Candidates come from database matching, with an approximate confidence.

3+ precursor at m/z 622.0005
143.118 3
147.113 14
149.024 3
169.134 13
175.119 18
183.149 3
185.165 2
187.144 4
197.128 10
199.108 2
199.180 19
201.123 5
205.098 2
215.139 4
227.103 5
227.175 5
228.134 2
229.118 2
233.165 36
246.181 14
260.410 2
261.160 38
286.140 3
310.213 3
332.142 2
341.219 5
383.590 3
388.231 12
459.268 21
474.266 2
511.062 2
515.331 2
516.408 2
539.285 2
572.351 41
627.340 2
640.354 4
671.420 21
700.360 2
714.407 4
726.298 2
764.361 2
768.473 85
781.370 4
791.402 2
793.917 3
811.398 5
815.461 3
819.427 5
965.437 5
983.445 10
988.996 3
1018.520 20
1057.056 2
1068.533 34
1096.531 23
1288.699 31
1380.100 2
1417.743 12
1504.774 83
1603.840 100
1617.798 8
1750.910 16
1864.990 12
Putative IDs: {"LFVSEGSPGSLPVLAAAAR and a sodium ion in place of a proton (+21.982 Da), position not fixed by the fragments": "fairly confident, 90%"}
Source protein: Methionine--tRNA ligase, cytoplasmic (Mars1, Q68FL6); Taxon: Mus musculus; Observed mass: 1862.980 Da
Annotation:
169.134 PV-CO internal
175.119 y1
197.128 PV internal
201.123 SL internal
233.165 a2
261.160 b2
310.213 LPV internal
388.231 y4
459.268 y5
572.351 y6
671.420 y7
768.473 y8
793.917 y17-NH3^2+
965.437 b10-H2O
983.445 b10
1068.533 a11
1096.531 b11
1417.743 y15
1504.774 y16
1603.840 y17
1750.910 y18

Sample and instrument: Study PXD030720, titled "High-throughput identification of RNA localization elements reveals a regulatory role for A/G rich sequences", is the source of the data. Organism(s): Mus musculus. The digest was prepared with trypsin. Acquired on Q Exactive HF. The software merged each recognised isotope cluster into one peak at charge 1.